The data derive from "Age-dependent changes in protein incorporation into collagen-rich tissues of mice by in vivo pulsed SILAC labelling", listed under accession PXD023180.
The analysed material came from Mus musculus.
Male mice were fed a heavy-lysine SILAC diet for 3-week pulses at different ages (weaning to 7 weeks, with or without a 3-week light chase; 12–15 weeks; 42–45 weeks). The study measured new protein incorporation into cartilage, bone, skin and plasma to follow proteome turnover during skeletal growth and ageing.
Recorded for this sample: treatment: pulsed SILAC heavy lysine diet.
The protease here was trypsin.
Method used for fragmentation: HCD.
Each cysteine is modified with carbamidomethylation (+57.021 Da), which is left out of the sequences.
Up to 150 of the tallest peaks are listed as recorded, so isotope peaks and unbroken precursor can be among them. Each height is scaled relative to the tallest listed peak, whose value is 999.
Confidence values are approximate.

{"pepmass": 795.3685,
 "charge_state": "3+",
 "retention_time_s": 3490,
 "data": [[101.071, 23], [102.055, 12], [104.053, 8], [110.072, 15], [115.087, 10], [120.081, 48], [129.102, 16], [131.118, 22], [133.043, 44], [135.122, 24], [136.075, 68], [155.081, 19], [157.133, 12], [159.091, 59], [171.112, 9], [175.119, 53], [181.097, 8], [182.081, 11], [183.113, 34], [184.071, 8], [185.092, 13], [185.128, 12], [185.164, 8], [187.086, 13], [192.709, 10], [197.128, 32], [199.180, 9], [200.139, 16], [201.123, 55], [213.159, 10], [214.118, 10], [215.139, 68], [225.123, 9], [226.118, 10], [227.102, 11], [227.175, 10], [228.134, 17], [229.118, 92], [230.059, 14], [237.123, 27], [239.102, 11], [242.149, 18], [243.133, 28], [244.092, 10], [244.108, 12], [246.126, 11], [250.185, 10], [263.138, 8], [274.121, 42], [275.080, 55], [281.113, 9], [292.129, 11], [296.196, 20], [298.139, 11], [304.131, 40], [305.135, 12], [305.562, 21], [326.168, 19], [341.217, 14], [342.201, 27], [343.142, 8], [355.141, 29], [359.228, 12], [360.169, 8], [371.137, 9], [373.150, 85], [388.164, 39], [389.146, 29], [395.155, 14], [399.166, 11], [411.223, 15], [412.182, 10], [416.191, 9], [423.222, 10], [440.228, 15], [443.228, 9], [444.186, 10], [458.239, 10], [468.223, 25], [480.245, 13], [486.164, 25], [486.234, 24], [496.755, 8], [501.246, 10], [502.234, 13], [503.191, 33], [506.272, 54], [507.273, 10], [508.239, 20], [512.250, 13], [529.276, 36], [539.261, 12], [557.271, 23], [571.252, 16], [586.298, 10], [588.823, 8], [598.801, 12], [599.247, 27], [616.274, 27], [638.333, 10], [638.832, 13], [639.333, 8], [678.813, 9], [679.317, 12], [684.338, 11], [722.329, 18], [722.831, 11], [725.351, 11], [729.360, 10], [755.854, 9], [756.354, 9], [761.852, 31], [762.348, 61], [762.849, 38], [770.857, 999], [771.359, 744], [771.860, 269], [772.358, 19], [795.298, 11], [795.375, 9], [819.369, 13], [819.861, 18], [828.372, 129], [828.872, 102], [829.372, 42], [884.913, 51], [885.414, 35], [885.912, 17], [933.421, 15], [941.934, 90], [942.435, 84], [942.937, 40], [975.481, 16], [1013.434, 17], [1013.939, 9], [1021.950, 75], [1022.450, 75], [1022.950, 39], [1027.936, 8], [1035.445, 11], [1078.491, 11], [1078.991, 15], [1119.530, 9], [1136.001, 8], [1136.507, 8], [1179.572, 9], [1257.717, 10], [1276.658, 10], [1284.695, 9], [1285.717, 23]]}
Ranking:
1) LDICNIDPSCGFGSWRPSFR	very high, 99%
Modifications: only the fixed ones | Theoretical neutral mass: 2383.0838 Da | Mass error: -0.0 ppm | Explained intensity: 73% | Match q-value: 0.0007 | From protein: Collagen alpha-3(VI) chain (Col6a3, E9PWQ3) | Position in protein: 2585-2604 | Taxon: Mus musculus | Termini: one end was not made by the enzyme | Residues whose order the peaks leave open: G11-F12, G13-R16, P17-F19
Fragment ions:
mz,ion
770.86,y13++
771.36,y13++ isotope
771.86,y13++ 2nd isotope
828.37,y14++
828.87,y14++ isotope
229.12,b2
941.93,y16++
942.44,y16++ isotope
1021.95,y17++
1022.45,y17++ isotope
762.35,y13-NH3++
159.09,immonium W
201.12,a2
275.08,CN internal
506.27,y4
175.12,y1
884.91,y15++
120.08,immonium F
133.04,immonium C(cam)
829.37,y14++ 2nd isotope
274.12,IC internal
942.94,y16++ 2nd isotope
1022.95,y17++ 2nd isotope
388.16,ICN internal
762.85,y13-NH3++ isotope
885.41,y15++ isotope
503.19,DICN internal
761.85,y13-H2O++
389.15,DIC internal
342.20,b3
599.25,b5-NH3
616.27,b5
326.17,IDP internal
772.36,y13++ 3rd isotope
819.86,y14-NH3++
722.33,y12++
885.91,y15++ 2nd isotope
228.13,NI internal
1013.43,y17-NH3++
975.48,y8-NH3
200.14,NI-CO internal
933.42,y16-NH3++
1078.99,y18++ isotope
185.09,PS internal
502.23,b4
819.37,y14-H2O++
598.80,y10++
679.32,y11++ isotope
246.13,IC-CO internal
722.83,y12++ isotope
292.13,FGS internal
1078.49,y18++
507.27,y4 isotope
501.25,ICNI internal
729.36,b6
1013.94,y17-NH3++ isotope
678.81,y11++
1179.57,y10-NH3
496.76,y8++
1136.51,y19++ isotope
1136.00,y19++